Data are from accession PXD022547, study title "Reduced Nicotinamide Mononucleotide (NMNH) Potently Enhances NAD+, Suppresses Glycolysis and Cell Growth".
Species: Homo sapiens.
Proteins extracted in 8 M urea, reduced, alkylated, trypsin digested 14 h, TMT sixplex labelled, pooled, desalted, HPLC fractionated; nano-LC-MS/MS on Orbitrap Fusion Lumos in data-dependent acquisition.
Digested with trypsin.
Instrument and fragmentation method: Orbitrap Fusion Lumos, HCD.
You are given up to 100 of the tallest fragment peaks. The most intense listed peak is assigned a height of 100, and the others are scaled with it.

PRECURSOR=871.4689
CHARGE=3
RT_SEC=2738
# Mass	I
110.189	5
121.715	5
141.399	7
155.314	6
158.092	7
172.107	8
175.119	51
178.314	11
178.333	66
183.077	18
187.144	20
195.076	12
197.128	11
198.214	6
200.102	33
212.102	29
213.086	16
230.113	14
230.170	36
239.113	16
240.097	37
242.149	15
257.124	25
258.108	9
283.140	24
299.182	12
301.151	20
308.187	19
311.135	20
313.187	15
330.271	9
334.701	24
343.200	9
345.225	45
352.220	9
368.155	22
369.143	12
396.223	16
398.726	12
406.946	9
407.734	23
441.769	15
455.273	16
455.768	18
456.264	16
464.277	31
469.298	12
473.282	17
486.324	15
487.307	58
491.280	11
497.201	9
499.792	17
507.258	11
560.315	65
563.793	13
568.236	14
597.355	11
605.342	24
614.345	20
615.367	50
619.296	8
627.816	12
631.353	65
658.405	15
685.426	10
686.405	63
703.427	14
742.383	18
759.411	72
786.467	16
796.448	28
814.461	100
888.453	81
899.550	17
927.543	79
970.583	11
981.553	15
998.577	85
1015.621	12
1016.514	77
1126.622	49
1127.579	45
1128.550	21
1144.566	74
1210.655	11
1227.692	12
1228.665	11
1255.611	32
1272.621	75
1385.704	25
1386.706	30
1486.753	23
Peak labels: y1 175.12, y3 345.23, y4 473.28, y5 560.32, y6 631.35, y7 759.41, y8 888.45, y9 1016.51, y10 1144.57, y11 1272.62, y12 1385.70, y13 1486.75, b2 487.31, b3 615.37, b3 2+ 308.19, b4 686.41, b5 814.46, b5 2+ 407.73, b6 927.54, b6 2+ 464.28, b7 998.58, b7 2+ 499.79, b9 1227.69, b9 2+ 614.35, y1-NH3 158.09, y7-NH3 742.38, y11-NH3 1255.61, y11-H2O 2+ 627.82, b2-H2O 469.30, b3-H2O 597.36, b3-H2O 2+ 299.18, b4-H2O 2+ 334.70, b5-H2O 796.45, b5-H2O 2+ 398.73, b6-H2O 2+ 455.27, b6-NH3 2+ 455.77, b7-NH3 981.55, b7-NH3 2+ 491.28, b9-NH3 1210.66, b9-H2O 2+ 605.34, a4 658.41, a5 786.47, a6 899.55, a7 970.58, internal-QA-CO 172.11, internal-QA 200.10, internal-QT-H2O 212.10, internal-QT 230.11, internal-QE-H2O 240.10, internal-QL 242.15, internal-QQ 257.12, internal-QE 258.11, internal-AQT-H2O 283.14, internal-AQT 301.15, internal-AQL 313.19, internal-QTL 343.20, internal-K(tmt)Q 486.32, intact tag 230.17, y12 13C 1386.71
Sequence: EK(tmt)QAQLAQTLQQQEQASQGLR (98%)
Calculated mass: 2611.3881 Da; Precursor error: -1.2 ppm; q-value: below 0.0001; Source protein: Nuclear mitotic apparatus protein 1 (NUMA1, Q14980); Protein positions: 530-550; Protein's organism: Homo sapiens; Neutral mass: 2611.385 Da